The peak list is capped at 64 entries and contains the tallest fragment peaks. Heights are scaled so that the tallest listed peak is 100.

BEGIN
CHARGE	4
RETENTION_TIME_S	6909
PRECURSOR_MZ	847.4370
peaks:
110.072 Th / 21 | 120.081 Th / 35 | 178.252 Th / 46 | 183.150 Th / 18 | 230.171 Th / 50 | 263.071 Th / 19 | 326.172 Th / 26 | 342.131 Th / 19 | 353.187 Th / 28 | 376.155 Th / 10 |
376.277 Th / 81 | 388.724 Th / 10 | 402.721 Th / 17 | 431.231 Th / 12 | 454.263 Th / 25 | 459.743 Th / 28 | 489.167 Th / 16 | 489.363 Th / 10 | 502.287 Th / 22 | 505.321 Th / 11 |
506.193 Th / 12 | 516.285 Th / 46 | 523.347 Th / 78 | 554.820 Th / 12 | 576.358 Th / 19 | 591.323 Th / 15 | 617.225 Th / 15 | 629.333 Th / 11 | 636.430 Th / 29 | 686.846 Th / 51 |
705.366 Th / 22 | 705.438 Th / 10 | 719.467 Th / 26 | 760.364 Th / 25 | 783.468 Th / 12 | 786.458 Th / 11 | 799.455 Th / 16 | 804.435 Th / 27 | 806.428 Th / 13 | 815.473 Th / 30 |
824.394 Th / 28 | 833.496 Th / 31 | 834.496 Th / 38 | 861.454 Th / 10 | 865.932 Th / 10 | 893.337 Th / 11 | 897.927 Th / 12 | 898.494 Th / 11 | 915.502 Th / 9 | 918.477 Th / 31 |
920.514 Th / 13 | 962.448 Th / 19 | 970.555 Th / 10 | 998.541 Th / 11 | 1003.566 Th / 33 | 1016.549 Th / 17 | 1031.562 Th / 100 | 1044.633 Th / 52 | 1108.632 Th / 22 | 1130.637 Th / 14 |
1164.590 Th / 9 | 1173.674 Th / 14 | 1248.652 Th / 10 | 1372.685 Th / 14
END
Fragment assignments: y1 +K(tmt) = 376.277, y2 +F = 523.347, y3 +L = 636.430, y4 +M(ox) = 783.468, y5 +D = 898.494, y7 +PL = 1108.632, y7(2+) = 554.820, b2 +(tmt)-SH = 454.263, b3 +H = 591.323, b4 +N = 705.366, b4(2+) = 353.187, b5 +V = 804.435, b5(2+) = 402.721, b6 +G = 861.454, b6(2+) = 431.231, b7 +G = 918.477, b7(2+) = 459.743, b8 +L = 1031.562, b8(2+) = 516.285, b10(2+) +PE = 629.333, b11 +D = 1372.685, b11(2+) = 686.846, b12(2+) +M(ox) = 760.364, b13(2+) +Q = 824.394, b14(2+) +F = 897.927, b15(2+) +E = 962.448, y4-CH4SO = 719.467, y5-CH4SO = 834.496, y7-CH4SO = 1044.633, y8-CH4SO = 1173.674, a8 = 1003.566, int(DM(ox)) = 263.071, int(PLD) = 326.172, int(PED) = 342.131, int(LDM(ox)) = 376.155, int(PEDM(ox)) = 489.167, int(PEDM(ox)Q) = 617.225, immonium H = 110.072, immonium F = 120.081, whole tag = 230.171
First choice: (tmt)-SHHNVGGLPEDM(ox)QFELIEPLDM(ox)LFK(tmt)
Chance of being right: 0.99
PTMs: a TMT 6/10/11-plex tag on the N-terminus, oxidation on M12, oxidation on M22 and a TMT 6/10/11-plex tag on K25; Elemental formula: C146[13C]8H238N34[15N]2O45S2; Calculated mass: 3385.7092 Da; Precursor error: +2.9 ppm; Bond coverage: 19 of 24; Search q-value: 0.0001; Protein's organism: Desulfitobacterium hafniense; Precursor neutral mass: 3385.719 Da; Order taken from the database: S1-H2, P9-E10, L16-E18, P19-L20

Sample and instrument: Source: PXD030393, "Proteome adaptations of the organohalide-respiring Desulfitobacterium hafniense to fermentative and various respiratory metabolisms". Sampled organism(s): Desulfitobacterium hafniense DCB-2. The sample was digested using trypsin. Mass spectrometer Orbitrap Fusion Lumos, fragmentation HCD.